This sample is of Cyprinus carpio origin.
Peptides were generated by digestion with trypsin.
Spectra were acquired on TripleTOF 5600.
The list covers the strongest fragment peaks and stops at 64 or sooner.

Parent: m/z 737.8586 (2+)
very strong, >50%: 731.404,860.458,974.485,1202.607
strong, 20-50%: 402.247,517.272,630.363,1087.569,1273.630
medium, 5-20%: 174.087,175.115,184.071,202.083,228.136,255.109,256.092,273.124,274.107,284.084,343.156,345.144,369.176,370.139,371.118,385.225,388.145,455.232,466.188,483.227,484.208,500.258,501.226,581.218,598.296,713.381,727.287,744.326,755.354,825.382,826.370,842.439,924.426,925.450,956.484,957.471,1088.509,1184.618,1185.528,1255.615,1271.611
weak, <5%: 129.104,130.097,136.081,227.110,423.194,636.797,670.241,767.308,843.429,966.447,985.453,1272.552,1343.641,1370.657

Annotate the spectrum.
a2 at 174.087, y1 at 175.115, b2-H2O at 184.071, b2 at 202.083, int LN at 228.136, b3-H2O at 255.109, b3-NH3 at 256.092, b3 at 273.124, b4-H2O at 370.139, b4-NH3 at 371.118, y3-NH3 at 385.225, b4 at 388.145, y3 at 402.247, b5-H2O at 483.227, b5-NH3 at 484.208, b5 at 501.226, y4 at 517.272, y5 at 630.363, y6-H2O at 713.381, b7-NH3 at 727.287, y6 at 731.404, b7 at 744.326, y7-H2O at 842.439, y7-NH3 at 843.429, y7 at 860.458, y8-H2O at 956.484, y8-NH3 at 957.471, y8 at 974.485, y9 at 1087.569, y10 at 1202.607, y11-H2O at 1255.615, y11 at 1273.630, y12-NH3 at 1343.641

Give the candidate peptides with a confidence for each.
NSADLNETIDNIR
Confidence: 0.99

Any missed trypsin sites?
None present.